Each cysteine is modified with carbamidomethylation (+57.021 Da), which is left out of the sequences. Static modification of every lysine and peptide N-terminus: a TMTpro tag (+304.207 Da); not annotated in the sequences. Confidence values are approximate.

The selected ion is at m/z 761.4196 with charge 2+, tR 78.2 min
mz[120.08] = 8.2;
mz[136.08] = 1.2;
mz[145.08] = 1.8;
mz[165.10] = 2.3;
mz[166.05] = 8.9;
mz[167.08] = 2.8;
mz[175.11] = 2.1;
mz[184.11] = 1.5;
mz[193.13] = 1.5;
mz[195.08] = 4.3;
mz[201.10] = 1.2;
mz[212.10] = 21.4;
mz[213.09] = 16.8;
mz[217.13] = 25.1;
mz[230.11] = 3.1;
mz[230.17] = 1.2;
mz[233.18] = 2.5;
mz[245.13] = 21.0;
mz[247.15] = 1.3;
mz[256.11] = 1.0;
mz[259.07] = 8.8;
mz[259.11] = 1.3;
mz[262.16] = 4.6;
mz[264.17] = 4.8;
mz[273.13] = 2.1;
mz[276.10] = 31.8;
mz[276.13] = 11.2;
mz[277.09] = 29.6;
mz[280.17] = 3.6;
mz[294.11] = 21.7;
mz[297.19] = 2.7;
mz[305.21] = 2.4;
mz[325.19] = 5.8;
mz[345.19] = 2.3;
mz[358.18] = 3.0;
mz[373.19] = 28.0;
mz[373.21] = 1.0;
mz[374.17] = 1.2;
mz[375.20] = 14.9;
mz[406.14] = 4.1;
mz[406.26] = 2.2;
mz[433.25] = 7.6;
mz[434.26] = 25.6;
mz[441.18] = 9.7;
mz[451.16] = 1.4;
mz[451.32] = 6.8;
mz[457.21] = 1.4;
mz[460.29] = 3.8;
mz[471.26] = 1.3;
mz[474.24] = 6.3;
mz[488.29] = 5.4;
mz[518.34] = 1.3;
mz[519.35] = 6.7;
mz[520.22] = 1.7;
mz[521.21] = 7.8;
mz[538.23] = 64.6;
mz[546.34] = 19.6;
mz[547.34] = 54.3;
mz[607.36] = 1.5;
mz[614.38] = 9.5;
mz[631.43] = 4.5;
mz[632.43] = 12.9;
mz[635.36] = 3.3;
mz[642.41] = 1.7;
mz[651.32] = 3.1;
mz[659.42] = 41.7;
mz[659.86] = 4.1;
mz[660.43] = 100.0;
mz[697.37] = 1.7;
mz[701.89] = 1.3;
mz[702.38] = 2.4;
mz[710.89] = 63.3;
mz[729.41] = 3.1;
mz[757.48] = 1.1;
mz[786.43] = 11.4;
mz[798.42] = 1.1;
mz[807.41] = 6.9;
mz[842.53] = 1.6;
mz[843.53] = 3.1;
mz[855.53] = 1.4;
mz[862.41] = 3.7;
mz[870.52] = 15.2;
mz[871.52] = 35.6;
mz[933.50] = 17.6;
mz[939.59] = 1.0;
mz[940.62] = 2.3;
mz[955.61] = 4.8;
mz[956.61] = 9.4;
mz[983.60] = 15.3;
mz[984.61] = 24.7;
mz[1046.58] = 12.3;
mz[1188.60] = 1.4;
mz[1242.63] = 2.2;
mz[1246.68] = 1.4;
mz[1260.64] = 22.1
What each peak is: 166.05 y1 +M(+15.99); 294.11 y2 +Q; 441.18 y3 +F; 538.23 y4 +P; 651.32 y5 +I; 862.41 y7 +PN; 434.26 b1 +E; 547.34 b2 +L; 660.43 b3 +I; 757.48 b4 +P; 871.52 b5 +N; 984.61 b6 +I; 230.11 y2-CH4SO; 276.10 y2-H2O; 277.09 y2-NH3; 474.24 y4-CH4SO; 520.22 y4-H2O; 521.21 y4-NH3; 798.42 y7-CH4SO; 642.41 b3-H2O; 406.26 a1; 519.35 a2; 632.43 a3; 843.53 a5; 956.61 a6; 184.11 internal PN-CO; 212.10 internal PN; 217.13 internal PF-CO; 245.13 internal PF; 276.13 internal FQ; 325.19 internal IPN; 373.19 internal PFQ; 697.37 internal PNIPFQ; 120.08 immonium F; 305.21 cleaved tag
Ranking:
  ELIPNIPFQM(+15.99), probability 99%
Modified residues: oxidation on M10
Mass error: +0.9 ppm
Matched intensity: 60%
Backbone bonds with an ion: 9 of 9
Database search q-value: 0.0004
Termini: one end was not made by the enzyme
Stretches of unproven order: none

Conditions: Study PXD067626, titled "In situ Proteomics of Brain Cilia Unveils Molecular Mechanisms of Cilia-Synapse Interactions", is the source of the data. The specimen is from Mus musculus. Experimental condition: extract: streptavidin-enriched biotinylated proteins; fraction: fraction 7. Proteins were cut into peptides with trypsin. Fragmentation used: HCD.